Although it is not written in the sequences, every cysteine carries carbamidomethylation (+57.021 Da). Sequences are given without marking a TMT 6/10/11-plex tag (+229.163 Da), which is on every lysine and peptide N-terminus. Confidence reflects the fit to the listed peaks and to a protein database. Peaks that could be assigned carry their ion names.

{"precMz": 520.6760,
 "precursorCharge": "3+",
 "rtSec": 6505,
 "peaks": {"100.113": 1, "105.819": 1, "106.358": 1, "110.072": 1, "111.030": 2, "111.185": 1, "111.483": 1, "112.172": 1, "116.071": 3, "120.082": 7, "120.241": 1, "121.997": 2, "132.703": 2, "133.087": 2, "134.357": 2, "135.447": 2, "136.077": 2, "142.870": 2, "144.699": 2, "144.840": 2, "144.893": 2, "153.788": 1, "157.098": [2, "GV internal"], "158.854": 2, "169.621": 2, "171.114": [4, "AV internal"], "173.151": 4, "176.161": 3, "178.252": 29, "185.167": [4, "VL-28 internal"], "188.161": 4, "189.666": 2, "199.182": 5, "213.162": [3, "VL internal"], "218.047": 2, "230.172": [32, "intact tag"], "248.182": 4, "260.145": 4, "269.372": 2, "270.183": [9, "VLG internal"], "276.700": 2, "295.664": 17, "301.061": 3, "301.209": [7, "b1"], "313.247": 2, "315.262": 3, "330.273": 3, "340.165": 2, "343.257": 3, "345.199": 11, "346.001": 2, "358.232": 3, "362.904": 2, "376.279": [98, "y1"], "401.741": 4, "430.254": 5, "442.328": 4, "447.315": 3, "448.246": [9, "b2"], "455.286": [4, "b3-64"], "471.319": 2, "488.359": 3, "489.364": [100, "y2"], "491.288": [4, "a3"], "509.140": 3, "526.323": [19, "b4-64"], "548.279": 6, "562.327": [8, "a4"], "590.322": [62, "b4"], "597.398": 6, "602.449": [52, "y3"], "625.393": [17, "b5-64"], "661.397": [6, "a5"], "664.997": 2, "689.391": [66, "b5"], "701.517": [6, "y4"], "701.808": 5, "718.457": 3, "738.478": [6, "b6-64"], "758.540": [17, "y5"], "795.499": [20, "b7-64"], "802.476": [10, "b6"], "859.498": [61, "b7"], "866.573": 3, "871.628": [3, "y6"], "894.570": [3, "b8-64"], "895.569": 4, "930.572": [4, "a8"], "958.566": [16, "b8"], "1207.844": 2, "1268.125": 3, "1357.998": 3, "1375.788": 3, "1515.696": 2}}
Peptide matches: {"AM(+15.99)AAVLGVILK": "99%"}
Calculated mass: 1558.9886 Da; Mass error: +11.2 ppm; Intensity explained: 75%; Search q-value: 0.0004; Source protein: 4Fe-4S ferredoxin iron-sulfur binding domain protein (Dhaf_2122, B8FS20); Protein's organism: Desulfitobacterium hafniense; Residues whose order the peaks leave open: none

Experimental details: Taxon: Desulfitobacterium hafniense DCB-2. The protease used was trypsin. Spectra were acquired by HCD fragmentation; the instrument was Orbitrap Fusion Lumos.